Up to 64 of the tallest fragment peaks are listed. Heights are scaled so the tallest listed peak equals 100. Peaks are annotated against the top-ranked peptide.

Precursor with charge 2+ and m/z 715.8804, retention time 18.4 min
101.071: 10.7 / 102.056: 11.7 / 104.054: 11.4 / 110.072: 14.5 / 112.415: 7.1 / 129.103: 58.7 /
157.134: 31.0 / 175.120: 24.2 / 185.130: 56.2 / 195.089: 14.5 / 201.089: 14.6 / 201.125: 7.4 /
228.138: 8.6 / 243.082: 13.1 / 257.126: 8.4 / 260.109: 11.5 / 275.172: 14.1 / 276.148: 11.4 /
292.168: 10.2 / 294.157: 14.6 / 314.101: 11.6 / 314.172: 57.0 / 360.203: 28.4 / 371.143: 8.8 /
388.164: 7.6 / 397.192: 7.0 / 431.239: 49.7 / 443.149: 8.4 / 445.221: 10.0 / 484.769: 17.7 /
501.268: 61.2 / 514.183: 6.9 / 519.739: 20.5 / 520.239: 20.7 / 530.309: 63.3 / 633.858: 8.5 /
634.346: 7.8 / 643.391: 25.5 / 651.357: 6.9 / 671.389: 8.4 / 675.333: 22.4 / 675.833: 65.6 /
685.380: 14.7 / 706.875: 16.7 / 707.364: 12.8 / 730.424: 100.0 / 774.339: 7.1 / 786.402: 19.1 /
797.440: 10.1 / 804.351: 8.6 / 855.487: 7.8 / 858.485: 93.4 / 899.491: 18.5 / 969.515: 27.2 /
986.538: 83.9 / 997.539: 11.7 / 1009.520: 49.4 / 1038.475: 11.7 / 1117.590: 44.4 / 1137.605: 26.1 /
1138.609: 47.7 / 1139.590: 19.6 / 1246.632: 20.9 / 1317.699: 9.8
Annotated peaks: 101.071 [immonium Q] | 102.056 [immonium E] | 104.054 [immonium M] | 157.134 [a2+] | 175.120 [y1+] | 185.130 [b2+] | 201.089 [int(AE)] | 201.125 [int(SI)] | 228.138 [int(VAG)] | 257.126 [int(QQ)] | 260.109 [int(MQ)] | 314.172 [b3+] | 360.203 [y3+] | 431.239 [y4+] | 484.769 [y9-H2O++] | 530.309 [y5+] | 643.391 [y6+] | 706.875 [precursor-H2O++] | 707.364 [precursor-NH3++] | 730.424 [y7+] | 858.485 [y8+] | 969.515 [y9-NH3+] | 986.538 [y9+] | 1117.590 [y10+] | 1246.632 [y11+]
Best match: IAEMQQSIVAGQR
Est. probability: 99%
Other possibilities: -
Molecular formula: C59H103N19O20S | Calculated mass: 1429.7347 Da | Bond coverage: 10 of 12 | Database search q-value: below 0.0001 | From protein: HlyD family type I secretion periplasmic adaptor subunit (C3Y92_14320, A0A4P6HM91) | Position in protein: 178-190 | Order not fixed by the main ion series: I1-A2, G11-Q12
Likely also present: ESDEALDAVPEAGK [z=2] - 275.172 [y3+] | 501.268 [y5+] | 786.402 [y8+] | 899.491 [y9+]

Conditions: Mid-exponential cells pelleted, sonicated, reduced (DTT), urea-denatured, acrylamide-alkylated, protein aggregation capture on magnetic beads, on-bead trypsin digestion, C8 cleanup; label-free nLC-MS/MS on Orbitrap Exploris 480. Protease for the digest: trypsin. MS instrument: Orbitrap Exploris 480 | fragmentation: HCD.